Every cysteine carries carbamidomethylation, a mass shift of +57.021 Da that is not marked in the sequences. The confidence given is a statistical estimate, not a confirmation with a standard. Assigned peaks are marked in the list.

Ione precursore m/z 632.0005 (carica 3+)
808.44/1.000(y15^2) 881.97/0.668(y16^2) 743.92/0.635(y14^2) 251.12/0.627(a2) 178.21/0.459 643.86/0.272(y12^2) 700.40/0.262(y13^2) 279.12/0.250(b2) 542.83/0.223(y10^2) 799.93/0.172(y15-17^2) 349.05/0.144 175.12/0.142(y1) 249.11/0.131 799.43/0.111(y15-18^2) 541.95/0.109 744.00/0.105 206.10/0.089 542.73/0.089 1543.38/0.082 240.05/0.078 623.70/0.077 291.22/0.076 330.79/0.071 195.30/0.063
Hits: {"MFESLSDRLTGALQGLR": "high"}
Modifications: none; Molecular formula: C81H136N24O26S; Theoretical neutral mass: 1892.9778 Da; Mass error: +1.0 ppm; Explained intensity: 73%

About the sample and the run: Species sampled: Mycolicibacterium smegmatis. Sample conditions: material: cells; genotype: ApeB-FLAG; treatment: anhydrotetracycline induction; dose: 10 ng/mL anhydrotetracycline; time: stationary phase (24 h); medium: Middlebrook 7H9 with 0.2% glycerol and 0.05% Tween 80; extract: anti-FLAG immunoprecipitation eluate. Protease: trypsin. Data were collected with HCD fragmentation on Orbitrap Fusion Lumos.